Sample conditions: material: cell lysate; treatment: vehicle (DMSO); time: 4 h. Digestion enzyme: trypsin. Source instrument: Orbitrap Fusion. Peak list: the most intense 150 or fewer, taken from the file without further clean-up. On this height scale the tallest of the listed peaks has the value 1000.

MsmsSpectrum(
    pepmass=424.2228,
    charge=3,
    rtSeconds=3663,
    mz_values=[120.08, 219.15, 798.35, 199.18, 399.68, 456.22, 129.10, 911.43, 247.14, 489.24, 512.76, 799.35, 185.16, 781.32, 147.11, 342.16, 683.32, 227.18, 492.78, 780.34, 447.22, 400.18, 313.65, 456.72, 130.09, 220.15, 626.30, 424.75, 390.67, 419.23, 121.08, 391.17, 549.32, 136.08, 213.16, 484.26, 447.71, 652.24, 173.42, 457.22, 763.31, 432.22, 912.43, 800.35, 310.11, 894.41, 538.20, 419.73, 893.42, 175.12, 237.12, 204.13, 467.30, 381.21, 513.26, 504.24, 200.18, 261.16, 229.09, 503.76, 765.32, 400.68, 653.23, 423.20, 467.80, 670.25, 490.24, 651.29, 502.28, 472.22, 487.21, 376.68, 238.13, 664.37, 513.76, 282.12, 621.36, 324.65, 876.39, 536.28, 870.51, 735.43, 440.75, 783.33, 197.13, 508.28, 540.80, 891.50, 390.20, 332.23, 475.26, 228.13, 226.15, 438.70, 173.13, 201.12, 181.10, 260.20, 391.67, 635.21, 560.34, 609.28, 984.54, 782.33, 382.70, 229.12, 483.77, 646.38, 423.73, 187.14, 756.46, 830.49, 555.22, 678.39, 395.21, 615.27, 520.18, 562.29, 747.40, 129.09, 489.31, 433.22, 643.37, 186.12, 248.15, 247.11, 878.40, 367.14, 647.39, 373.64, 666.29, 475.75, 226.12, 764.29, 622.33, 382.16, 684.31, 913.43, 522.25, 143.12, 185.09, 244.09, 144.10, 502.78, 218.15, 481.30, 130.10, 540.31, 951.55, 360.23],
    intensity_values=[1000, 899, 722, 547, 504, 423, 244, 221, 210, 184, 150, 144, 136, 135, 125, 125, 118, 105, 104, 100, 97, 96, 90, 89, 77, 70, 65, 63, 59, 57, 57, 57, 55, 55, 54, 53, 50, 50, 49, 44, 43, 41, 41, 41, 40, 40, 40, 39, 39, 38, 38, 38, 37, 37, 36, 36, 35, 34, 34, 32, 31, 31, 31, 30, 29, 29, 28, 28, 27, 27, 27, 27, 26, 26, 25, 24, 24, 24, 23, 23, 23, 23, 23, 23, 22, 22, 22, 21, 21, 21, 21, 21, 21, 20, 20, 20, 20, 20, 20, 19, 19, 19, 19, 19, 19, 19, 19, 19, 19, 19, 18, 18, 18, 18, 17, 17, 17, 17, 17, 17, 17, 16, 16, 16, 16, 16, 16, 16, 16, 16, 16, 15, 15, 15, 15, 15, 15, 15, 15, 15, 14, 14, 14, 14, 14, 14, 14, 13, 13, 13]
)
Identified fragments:
imm F 120.08
imm F isotope 121.08
y1-H2O 129.10
y1-NH3 130.09
y1-H2O isotope 130.10
y1 147.11
internal VI-CO 185.16
internal IL-CO 199.18
internal IL-CO isotope 200.18
internal LN(+0.98)-CO 201.12
internal VI 213.16
a2 219.15
a2 isotope 220.15
internal IL 227.18
internal NN 229.09
internal LN(+0.98) 229.12
b2 247.14
b2 isotope 248.15
y2 261.16
internal N(+0.98)GH 310.11
y6 2+ 313.65
a3 332.23
y7 2+ 342.16
b3 360.23
y8-NH3 2+ 391.17
y8-NH3 2+ isotope 391.67
y8 2+ 399.68
y8 2+ isotope 400.18
y8 2+ 2nd isotope 400.68
internal LN(+0.98)GH 423.20
y4 432.22
y4 isotope 433.22
y9-NH3 2+ 447.71
y9 2+ 456.22
y9 2+ isotope 456.72
y9 2+ 2nd isotope 457.22
y5-NH3 472.22
y5 489.24
y5 isotope 490.24
y10-NH3 2+ 504.24
y10 2+ 512.76
y10 2+ isotope 513.26
y10 2+ 2nd isotope 513.76
y11 2+ 562.29
y6-NH3 609.28
y6 626.30
y7-NH3 666.29
y7 683.32
y8-NH3 781.32
y8-NH3 isotope 782.33
y8 798.35
y8 isotope 799.35
y8 2nd isotope 800.35
y9-NH3 894.41
y9 911.43
y9 isotope 912.43
y9 2nd isotope 913.43
Suggested sequence: FVILN(+0.98)GHGGNNK (confidence 0.99)
Modifications: deamidation on N5
Theoretical neutral mass: 1269.6466 Da
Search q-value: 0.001
Protein match: Creatininase (CLOSTASPAR_00801, C0CV00)
Organism: [Clostridium] asparagiforme
Neutral mass: 1269.647 Da
Order taken from the database: G9-N10